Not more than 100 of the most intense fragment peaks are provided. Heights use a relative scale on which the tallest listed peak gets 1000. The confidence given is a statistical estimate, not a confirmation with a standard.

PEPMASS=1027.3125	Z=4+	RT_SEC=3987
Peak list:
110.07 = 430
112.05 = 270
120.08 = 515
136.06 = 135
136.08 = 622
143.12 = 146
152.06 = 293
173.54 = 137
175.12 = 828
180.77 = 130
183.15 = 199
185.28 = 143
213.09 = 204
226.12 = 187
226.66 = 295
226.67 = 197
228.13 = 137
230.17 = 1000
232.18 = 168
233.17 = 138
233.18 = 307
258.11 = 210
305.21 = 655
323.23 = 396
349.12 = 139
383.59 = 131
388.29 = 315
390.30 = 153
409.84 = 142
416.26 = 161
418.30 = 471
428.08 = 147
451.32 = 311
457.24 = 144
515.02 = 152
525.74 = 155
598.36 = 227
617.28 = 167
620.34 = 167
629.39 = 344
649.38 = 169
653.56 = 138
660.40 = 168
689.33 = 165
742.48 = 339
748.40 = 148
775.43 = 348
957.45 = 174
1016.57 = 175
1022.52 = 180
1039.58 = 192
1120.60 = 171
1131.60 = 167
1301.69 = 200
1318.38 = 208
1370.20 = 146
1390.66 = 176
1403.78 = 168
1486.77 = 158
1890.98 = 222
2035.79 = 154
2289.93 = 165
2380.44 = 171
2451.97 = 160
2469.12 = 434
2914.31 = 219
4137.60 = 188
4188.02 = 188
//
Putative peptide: [TMTpro]-LNQDQLDAVSK[TMTpro]YQEVTNNLEFAK[TMTpro]ELQR
Est. probability: 90%
Alternatives: n/a
Modified residues: a TMTpro tag on the N-terminus, a TMTpro tag on K11 and a TMTpro tag on K23; Theoretical neutral mass: 4105.2266 Da; Bonds covered: 9 of 26; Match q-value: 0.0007; Organism: Homo sapiens; Observed mass: 4105.221 Da
Peak annotations:
F immonium	120.08
Y immonium	136.08
y1+	175.12
cleaved tag	305.21
a1+	390.30
y3+	416.26
b1+	418.30
y7++	598.36
b3+	660.40
b4+	775.43
b6+	1016.57
b7+	1131.60
b9+	1301.69

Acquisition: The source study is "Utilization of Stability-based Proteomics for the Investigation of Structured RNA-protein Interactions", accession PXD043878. The material is from Homo sapiens. Sample conditions: strain: LNCaP; material: nuclear lysate. Proteins were subjected to digestion with trypsin. Recorded with HCD fragmentation (instrument: Orbitrap Exploris 480).